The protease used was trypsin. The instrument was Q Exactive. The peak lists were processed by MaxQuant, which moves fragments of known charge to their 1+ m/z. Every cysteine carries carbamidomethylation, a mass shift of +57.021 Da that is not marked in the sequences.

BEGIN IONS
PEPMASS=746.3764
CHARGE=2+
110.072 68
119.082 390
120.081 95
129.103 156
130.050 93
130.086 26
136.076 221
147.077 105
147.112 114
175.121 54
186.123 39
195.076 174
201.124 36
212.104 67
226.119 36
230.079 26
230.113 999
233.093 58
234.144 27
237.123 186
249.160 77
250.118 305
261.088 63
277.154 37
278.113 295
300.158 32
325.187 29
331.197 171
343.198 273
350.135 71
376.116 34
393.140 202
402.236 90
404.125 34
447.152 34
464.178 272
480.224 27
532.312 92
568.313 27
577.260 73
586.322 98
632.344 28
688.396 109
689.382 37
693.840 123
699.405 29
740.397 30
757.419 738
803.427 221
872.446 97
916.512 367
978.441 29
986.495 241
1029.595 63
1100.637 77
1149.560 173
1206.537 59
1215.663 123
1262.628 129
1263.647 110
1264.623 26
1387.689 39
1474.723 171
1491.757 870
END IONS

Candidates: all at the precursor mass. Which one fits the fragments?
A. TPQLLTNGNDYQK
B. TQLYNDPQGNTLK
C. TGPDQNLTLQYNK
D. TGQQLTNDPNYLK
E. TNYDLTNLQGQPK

B, which is TQLYNDPQGNTLK. Matched b and y ions stand at 1 for A, 9 for B, 1 for C, 1 for D and 1 for E.

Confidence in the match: 99%
Labelled peaks: 129.10 y1-H2O, 130.09 y1-NH3, 136.08 imm(Y), 147.11 y1, 212.10 b2-H2O, 230.11 b2, 325.19 b3-H2O, 343.20 b3, 393.14 internal YND, 532.31 y5, 740.40 y7-NH3, 757.42 y7, 872.45 y8, 986.50 y9, 1149.56 y10, 1262.63 y11